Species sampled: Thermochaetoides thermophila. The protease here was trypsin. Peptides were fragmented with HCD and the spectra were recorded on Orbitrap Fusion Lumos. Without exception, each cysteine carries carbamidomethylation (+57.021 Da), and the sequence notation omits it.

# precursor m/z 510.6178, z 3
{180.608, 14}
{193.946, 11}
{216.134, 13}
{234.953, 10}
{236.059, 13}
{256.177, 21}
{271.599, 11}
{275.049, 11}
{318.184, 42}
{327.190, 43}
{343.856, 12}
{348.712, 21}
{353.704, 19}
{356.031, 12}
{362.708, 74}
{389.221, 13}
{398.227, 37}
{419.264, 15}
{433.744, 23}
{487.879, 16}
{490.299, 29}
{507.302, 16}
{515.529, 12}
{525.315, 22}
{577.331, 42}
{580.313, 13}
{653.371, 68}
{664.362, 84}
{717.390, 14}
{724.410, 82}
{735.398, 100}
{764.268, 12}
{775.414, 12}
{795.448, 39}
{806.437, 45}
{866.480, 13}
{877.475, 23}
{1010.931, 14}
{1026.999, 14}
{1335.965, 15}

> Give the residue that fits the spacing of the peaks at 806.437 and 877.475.
It works out to 71.038, which fits alanine (A) (residue mass 71.037).

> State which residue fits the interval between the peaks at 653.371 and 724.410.
The distance between the peaks is 71.039, which fits the residue mass of alanine (A), 71.037.

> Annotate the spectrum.
735.398: y8 | 664.362: y7 | 724.410: b7 | 362.708: b7²⁺ | 653.371: b6 | 806.437: y9 | 327.190: b6²⁺ | 318.184: b6-H2O²⁺ | 577.331: y6 | 795.448: b8 | 398.227: b8²⁺ | 490.299: y5 | 433.744: b9²⁺ | 877.475: y10 | 525.315: b5 | 256.177: b2 | 353.704: b7-H2O²⁺ | 507.302: b5-H2O | 419.264: y4 | 717.390: y8-H2O | 216.134: internal SK | 866.480: b9 | 389.221: b8-H2O²⁺

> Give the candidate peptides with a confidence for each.
VRPATQAAASSASKGK
Probability: 99%

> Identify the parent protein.
NADH-ubiquinone oxidoreductase-like protein (CTHT_0029890, G0S8H4, Chaetomium thermophilum), residues 11 to 26.